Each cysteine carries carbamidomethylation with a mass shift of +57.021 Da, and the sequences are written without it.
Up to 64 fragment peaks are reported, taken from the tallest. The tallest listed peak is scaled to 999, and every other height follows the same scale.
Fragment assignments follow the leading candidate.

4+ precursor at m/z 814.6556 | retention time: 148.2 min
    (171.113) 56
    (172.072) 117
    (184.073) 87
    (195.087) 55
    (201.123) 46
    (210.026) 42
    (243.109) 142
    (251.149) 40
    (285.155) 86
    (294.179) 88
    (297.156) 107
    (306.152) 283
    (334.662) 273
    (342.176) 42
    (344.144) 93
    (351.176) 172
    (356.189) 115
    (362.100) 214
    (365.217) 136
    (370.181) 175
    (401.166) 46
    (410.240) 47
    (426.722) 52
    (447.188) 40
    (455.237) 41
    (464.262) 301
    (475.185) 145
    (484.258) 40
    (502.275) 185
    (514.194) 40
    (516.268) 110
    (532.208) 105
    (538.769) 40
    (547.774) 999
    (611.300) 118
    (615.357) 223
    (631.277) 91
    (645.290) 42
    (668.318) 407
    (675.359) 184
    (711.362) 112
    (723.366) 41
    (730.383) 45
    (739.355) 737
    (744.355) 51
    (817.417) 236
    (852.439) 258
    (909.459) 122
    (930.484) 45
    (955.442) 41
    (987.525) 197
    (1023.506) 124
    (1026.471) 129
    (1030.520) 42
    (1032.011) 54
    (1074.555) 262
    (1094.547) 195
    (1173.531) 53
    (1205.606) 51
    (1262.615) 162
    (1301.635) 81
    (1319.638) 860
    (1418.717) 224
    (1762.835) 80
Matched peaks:
  294.179 y2 +FK
  365.217 y3 +A
  502.275 y4 +H
  615.357 y5 +L
  730.383 y6 +D
  817.417 y7 +S
  987.525 y9 +GL
  1074.555 y10 +S
  1205.606 y11 +M
  1262.615 y12 +G
  1319.638 y13 +G
  1418.717 y14 +V
  1032.011 y20++
  195.087 b2 +HG
  351.176 b4 +GV
  464.262 b5 +I
  611.300 b6 +M(+15.99)
  306.152 b6++
  668.318 b7 +G
  334.662 b7++
  739.355 b8 +A
  370.181 b8++
  852.439 b9 +I
  426.722 b9++
  909.459 b10 +G
  455.237 b10++
  1023.506 b11 +N
  1094.547 b12 +A
  547.774 b12++
  1301.635 y13-H2O
  675.359 b8-CH4SO
  538.769 b12-H2O++
  711.362 a8
  171.113 internal IG
  172.072 internal GN
  201.123 internal LS
  243.109 internal GNA
  251.149 internal LH
  285.155 internal IGN
  342.176 internal GNAV
  344.144 internal DDL
  362.100 internal MDD
  475.185 internal LMDD
Putative peptide: HGGVIM(+15.99)GAIGNAVGLMDDLVGGMSGLSDLHAFK - 99%
Elemental formula: C140H227N39O44S3
Calculated mass: 3254.5886 Da
Species: Salmo salar
Order not fixed by the main ion series: H1-G2, G3-V4, G14-L19, G25-L26, F32-K33

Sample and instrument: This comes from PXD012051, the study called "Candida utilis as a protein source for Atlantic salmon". Sample: Salmo salar. Experimental condition: material: blood plasma. The proteins underwent trypsin digestion. The spectra were recorded on Q Exactive.